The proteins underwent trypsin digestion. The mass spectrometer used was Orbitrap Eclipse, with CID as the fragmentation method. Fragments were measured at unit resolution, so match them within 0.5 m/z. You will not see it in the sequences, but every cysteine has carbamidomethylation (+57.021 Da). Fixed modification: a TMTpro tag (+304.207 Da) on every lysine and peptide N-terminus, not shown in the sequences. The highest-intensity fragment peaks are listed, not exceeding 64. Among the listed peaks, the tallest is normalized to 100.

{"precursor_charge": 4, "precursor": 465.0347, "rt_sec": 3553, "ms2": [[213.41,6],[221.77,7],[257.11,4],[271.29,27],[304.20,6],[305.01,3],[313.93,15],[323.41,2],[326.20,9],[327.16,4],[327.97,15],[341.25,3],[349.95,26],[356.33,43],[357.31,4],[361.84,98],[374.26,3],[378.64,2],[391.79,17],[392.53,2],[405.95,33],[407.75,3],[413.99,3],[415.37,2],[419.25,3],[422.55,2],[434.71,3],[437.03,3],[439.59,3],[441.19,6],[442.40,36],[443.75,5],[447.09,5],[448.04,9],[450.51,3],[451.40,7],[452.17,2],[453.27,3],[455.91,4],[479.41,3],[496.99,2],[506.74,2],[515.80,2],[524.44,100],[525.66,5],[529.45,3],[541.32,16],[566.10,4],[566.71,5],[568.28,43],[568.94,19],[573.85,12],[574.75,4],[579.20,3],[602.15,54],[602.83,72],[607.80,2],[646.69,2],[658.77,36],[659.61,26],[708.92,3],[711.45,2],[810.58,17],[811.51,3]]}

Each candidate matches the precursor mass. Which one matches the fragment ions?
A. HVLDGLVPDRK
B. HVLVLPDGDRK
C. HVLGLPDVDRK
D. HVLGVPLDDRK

Pick D, HVLGVPLDDRK. The b and y ion matches total 15 for A, 15 for B, 17 for C and 22 for D.

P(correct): 99%
Identified fragments:
mz,ion
451.40,y(1)+
361.84,y(3)++
524.44,y(6)++
349.95,y(6)+++
573.85,y(7)++
602.83,y(8)++
658.77,y(9)++
442.40,b(1)+
541.32,b(2)+
271.29,b(2)++
327.97,b(3)++
711.45,b(4)+
356.33,b(4)++
810.58,b(5)+
405.95,b(5)++
568.28,b(8)++
811.51,b(5)+ isotope